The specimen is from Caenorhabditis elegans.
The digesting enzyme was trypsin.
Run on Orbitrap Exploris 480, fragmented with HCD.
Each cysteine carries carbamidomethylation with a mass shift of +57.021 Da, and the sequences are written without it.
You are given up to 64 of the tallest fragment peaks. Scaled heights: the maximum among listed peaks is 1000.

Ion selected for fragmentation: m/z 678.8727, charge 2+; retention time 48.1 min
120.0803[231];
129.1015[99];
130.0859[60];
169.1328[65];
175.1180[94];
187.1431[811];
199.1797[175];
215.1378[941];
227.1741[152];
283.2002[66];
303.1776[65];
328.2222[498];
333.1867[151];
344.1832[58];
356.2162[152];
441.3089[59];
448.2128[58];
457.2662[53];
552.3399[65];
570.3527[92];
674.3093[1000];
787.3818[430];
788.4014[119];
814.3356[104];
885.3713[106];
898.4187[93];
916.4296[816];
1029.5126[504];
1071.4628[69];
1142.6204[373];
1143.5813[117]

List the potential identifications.
TLLIELPEDSAR (99%)

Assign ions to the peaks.
y1 (175.1180), a2 (187.1431), internal-LL-28 (199.1797), b2 (215.1378), internal-LL (227.1741), b3 (328.2222), y3 (333.1867), internal-LIE (356.2162), b4 (441.3089), y4 (448.2128), b5-18 (552.3399), b5 (570.3527), y6 (674.3093), y7 (787.3818), y8-18 (898.4187), y8 (916.4296), y9 (1029.5126), y10 (1142.6204)

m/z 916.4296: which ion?
m/z 916.4296: y8, the last 8 residues (ELPEDSAR), charge 1+.

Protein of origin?
Large ribosomal subunit protein mL45 (mrpl-45, Q95Y71), residues 66 to 77.